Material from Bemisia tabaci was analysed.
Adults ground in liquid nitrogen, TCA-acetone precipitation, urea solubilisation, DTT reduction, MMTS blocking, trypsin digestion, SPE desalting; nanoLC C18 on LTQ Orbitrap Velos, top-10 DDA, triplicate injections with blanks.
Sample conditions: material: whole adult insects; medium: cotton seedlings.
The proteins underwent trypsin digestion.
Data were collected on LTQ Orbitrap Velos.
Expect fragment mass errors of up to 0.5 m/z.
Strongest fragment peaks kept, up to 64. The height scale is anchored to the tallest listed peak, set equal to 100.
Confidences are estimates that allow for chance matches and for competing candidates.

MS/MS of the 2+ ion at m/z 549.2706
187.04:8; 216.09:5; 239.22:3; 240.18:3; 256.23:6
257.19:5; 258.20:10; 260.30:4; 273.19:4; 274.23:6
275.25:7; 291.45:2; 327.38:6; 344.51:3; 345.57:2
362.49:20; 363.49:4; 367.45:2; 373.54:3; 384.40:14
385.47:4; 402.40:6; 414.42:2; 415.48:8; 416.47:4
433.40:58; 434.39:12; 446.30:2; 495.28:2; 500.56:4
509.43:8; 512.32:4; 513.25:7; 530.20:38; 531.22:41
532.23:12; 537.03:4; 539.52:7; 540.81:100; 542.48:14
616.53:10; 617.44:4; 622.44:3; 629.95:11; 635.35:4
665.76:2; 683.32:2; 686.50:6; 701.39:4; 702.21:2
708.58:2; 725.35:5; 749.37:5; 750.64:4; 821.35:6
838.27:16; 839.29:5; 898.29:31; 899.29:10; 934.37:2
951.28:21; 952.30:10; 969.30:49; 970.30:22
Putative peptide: KAC(mmts)NC(mmts)LLLK
Match probability: 99%
Could also be: nothing close
Modifications: methylthio (MMTS) blocking on C3 and methylthio (MMTS) blocking on C5 | Molecular formula: C45H84N12O11S4 | Monoisotopic mass: 1096.5265 Da | Intensity explained: 27% | Bonds covered: 7 of 8 | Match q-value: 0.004 | Protein: Enolase (BEMITA_LOCUS13484, A0A7S5HG60) | Location: 336-344 | Taxon: Bemisia tabaci | Precursor neutral mass: 1096.527 Da | Order taken from the database: C5-L6
Fragment ions:
187.04:8 (none); 216.09:5 (none); 239.22:3 (none); 240.18:3 (none); 256.23:6 (none)
257.19:5 (none); 258.20:10 (none); 260.30:4 (none); 273.19:4 (none); 274.23:6 (none)
275.25:7 (none); 291.45:2 (none); 327.38:6 (none); 344.51:3 (none); 345.57:2 (none)
362.49:20 (none); 363.49:4 (none); 367.45:2 (none); 373.54:3 (none); 384.40:14 (none)
385.47:4 (none); 402.40:6 (none); 414.42:2 (none); 415.48:8 (none); 416.47:4 (none)
433.40:58 (none); 434.39:12 (none); 446.30:2 (none); 495.28:2 (none); 500.56:4 (none)
509.43:8 (none); 512.32:4 (none); 513.25:7 (none); 530.20:38 (none); 531.22:41 (none)
532.23:12 (none); 537.03:4 (none); 539.52:7 (none); 540.81:100 (none); 542.48:14 (none)
616.53:10 (none); 617.44:4 (none); 622.44:3 (none); 629.95:11 (none); 635.35:4 (y5)
665.76:2 (none); 683.32:2 (none); 686.50:6 (none); 701.39:4 (none); 702.21:2 (none)
708.58:2 (none); 725.35:5 (b6); 749.37:5 (y6); 750.64:4 (none); 821.35:6 (b7-NH3)
838.27:16 (b7); 839.29:5 (b7 isotope); 898.29:31 (y7); 899.29:10 (y7 isotope); 934.37:2 (b8-NH3)
951.28:21 (b8); 952.30:10 (b8 isotope); 969.30:49 (y8); 970.30:22 (y8 isotope)